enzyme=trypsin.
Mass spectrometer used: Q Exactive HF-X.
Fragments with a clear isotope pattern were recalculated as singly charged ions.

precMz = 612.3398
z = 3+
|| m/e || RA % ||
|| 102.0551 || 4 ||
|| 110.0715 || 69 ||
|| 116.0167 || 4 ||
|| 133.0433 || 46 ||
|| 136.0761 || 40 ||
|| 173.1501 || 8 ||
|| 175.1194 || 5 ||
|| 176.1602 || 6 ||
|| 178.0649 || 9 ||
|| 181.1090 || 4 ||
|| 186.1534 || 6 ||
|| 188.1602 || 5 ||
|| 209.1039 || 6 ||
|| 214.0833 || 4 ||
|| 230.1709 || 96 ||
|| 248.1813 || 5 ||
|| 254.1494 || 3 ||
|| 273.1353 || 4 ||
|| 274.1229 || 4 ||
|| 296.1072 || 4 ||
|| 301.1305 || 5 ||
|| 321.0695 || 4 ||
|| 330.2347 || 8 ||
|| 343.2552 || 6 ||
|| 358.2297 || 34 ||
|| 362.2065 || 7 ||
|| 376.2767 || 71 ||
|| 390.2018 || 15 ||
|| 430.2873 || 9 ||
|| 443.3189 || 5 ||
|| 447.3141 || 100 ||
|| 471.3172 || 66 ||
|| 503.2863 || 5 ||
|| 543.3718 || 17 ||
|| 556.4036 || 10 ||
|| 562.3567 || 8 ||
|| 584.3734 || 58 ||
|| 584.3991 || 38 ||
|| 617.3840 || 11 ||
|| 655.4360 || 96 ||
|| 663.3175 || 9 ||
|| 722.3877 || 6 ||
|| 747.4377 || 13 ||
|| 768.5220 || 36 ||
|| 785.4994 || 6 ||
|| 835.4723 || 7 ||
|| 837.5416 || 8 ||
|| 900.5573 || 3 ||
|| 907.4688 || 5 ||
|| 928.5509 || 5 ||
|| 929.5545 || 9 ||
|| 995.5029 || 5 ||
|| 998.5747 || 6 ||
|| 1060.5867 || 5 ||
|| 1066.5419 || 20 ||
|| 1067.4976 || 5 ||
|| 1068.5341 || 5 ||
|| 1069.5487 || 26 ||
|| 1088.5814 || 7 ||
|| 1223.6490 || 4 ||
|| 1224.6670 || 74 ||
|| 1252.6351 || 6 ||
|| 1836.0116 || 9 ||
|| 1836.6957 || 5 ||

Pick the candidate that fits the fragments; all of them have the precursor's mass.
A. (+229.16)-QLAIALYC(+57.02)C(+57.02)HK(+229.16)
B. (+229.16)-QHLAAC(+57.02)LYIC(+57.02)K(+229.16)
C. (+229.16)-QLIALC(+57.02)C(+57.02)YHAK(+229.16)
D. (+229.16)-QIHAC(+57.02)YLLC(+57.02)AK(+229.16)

C; (+229.16)-QLIALC(+57.02)C(+57.02)YHAK(+229.16).

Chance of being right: 99%
Peak labels: y_1 = 376.2767 | y_2 = 447.3141 | y_3 = 584.3734 | y_4 = 747.4377 | y_5 = 907.4688 | y_6 = 1067.4976 | b_1 = 358.2297 | b_2 = 471.3172 | b_3 = 584.3991 | b_4 = 655.4360 | b_5 = 768.5220 | b_6 = 928.5509 | b_7 = 1088.5814 | y_2-NH3 = 430.2873 | a_1 = 330.2347 | a_2 = 443.3189 | a_3 = 556.4036 | a_6 = 900.5573 | a_7 = 1060.5867 | int HA-CO = 181.1090 | int HA = 209.1039 | int YH-CO = 273.1353 | int LC(+57.02) = 274.1229 | int YH = 301.1305 | int C(+57.02)C(+57.02) = 321.0695 | imm. H = 110.0715 | imm. C(cam) = 133.0433 | imm. Y = 136.0761 | cleaved tag = 230.1709